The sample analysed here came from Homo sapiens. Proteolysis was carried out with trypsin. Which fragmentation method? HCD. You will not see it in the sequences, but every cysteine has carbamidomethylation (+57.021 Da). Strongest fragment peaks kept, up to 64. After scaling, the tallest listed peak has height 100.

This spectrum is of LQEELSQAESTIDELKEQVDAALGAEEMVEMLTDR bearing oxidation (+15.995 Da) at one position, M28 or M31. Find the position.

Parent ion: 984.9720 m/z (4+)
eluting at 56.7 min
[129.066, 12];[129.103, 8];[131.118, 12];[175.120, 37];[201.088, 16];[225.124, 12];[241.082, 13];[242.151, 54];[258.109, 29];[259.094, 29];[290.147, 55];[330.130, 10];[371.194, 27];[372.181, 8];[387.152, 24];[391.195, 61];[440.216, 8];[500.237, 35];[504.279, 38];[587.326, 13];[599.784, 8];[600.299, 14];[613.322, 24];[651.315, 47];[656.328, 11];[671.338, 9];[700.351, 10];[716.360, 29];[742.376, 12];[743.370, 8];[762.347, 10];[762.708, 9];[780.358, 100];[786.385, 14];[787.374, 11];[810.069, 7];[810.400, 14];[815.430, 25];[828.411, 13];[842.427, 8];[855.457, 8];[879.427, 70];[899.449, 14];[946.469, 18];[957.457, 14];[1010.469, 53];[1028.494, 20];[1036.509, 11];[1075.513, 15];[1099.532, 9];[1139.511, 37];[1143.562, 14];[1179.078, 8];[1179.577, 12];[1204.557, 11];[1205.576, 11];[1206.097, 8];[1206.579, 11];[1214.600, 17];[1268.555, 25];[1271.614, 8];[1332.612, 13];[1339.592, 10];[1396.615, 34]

The answer is M31, corresponding to LQEELSQAESTIDELKEQVDAALGAEEMVEM[Oxidation]LTDR. M31 accounts for y5 at 651.315, y6 at 780.358 and y7 at 879.427, which M28 cannot do.

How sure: 0.99
Interpreted peaks:
* 175.120 = y1
* 290.147 = y2
* 391.195 = y3
* 504.279 = y4
* 651.315 = y5
* 780.358 = y6
* 879.427 = y7
* 440.216 = y7²⁺
* 1010.469 = y8
* 1139.511 = y9
* 1268.555 = y10
* 1339.592 = y11
* 1396.615 = y12
* 242.151 = b2
* 371.194 = b3
* 500.237 = b4
* 613.322 = b5
* 700.351 = b6
* 828.411 = b7
* 899.449 = b8
* 1028.494 = b9
* 1036.509 = b18²⁺
* 1143.562 = b20²⁺
* 1179.078 = b21²⁺
* 1214.600 = b22²⁺
* 716.360 = y6-CH4SO
* 762.347 = y6-H2O
* 815.430 = y7-CH4SO
* 946.469 = y8-CH4SO
* 1075.513 = y9-CH4SO
* 1204.557 = y10-CH4SO
* 1332.612 = y12-CH4SO
* 225.124 = b2-NH3
* 810.400 = b7-H2O
* 129.066 = internal GA
* 201.088 = internal AE
* 241.082 = internal EE-H2O
* 258.109 = internal QE
* 259.094 = internal EE
* 330.130 = internal AEE
* 372.181 = internal EEL
* 387.152 = internal QEE
* 1179.577 = b21²⁺ 13C